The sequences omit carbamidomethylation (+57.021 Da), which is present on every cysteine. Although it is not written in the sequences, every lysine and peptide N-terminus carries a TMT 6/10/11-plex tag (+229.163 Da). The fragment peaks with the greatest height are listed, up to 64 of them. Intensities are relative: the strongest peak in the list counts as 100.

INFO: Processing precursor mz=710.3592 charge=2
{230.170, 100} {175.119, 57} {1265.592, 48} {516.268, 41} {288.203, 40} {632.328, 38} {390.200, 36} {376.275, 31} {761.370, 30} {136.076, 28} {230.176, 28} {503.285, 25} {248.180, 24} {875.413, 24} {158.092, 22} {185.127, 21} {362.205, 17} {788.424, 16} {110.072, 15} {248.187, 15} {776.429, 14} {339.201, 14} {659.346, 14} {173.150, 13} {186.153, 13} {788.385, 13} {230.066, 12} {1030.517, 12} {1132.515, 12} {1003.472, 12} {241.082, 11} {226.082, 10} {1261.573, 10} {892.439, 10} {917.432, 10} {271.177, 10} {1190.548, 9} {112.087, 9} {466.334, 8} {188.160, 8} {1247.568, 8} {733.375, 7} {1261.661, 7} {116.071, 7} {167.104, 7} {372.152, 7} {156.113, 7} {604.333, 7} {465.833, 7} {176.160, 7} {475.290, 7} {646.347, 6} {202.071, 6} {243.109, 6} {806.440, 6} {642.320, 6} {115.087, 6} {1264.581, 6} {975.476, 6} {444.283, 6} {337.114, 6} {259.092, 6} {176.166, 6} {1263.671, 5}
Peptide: CLEENQELR
How sure: 99%
Formula: C55[13C]4H99N16[15N]O21S
Mass error: +0.8 ppm
Explained intensity: 50%
Cleavages seen: 8 of 8
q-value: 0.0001
Protein: NF-kappa-B essential modulator (IKBKG, Q9Y6K9)
Location: 54-62
Neutral mass: 1418.704 Da
Fragment assignments: 175.119 = y1, 288.203 = y2, 659.346 = y5, 788.385 = y6, 917.432 = y7, 1030.517 = y8, 390.200 = b1, 503.285 = b2, 632.328 = b3, 761.370 = b4, 875.413 = b5, 1003.472 = b6, 1132.515 = b7, 158.092 = y1-NH3, 271.177 = y2-NH3, 642.320 = y5-NH3, 362.205 = a1, 475.290 = a2, 604.333 = a3, 733.375 = a4, 975.476 = a6, 372.152 = int ENQ, 112.087 = immonium R-NH3, 230.170 = cleaved tag

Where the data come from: Derived from Homo sapiens. Sample conditions: run type: fraction series; material: cells; fraction: 1. The protease here was trypsin. The measurements used Q Exactive HF as the mass spectrometer and HCD for fragmentation.